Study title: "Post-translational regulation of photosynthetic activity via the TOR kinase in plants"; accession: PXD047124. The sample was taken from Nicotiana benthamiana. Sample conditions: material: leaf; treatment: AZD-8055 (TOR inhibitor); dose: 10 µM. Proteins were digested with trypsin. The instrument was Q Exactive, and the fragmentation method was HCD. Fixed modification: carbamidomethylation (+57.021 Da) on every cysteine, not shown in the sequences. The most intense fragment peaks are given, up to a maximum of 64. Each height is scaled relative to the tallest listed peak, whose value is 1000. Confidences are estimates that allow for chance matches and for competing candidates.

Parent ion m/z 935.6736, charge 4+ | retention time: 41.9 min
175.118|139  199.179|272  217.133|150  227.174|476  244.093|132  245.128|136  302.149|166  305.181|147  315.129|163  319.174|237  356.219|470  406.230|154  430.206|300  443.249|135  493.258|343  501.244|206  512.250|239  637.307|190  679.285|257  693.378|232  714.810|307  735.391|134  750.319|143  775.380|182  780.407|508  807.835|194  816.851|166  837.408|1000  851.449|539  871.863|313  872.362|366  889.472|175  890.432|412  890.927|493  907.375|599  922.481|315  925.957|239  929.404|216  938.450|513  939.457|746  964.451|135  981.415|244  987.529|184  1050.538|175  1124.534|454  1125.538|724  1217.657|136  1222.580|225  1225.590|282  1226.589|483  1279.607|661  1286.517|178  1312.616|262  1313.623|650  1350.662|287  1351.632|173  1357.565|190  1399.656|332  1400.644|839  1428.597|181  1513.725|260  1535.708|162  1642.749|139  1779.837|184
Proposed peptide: APEAAWNHDM(ox)FAAADQAFPFGQAGGDQAASSISTGTK, 0.98
Mods: oxidation on M10; Monoisotopic mass: 3738.6645 Da; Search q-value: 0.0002; Protein: ALY protein (aly, Q68VB5); Observed mass: 3738.665 Da; Residues whose order the peaks leave open: A1-F11, P19-F20, G21-Q22, G25-D26, S31-I32, G35-K37
Matched peaks:
305.18 y3
406.23 y4
493.26 y5
693.38 y7
780.41 y8
851.45 y9
922.48 y10
1050.54 y11
1222.58 y13
1279.61 y14
1350.66 y15
1535.71 y17
1779.84 y19
890.43 y19++
1286.52 b11
1357.57 b12
679.29 b12++
1428.60 b13
714.81 b13++
750.32 b14++
807.84 b15++
871.86 b16++
907.38 b17++
302.15 PFG internal
315.13 ADQ internal
430.21 PFGQ internal
501.24 PFGQA internal
872.36 b16++ M+1
890.93 y19++ M+1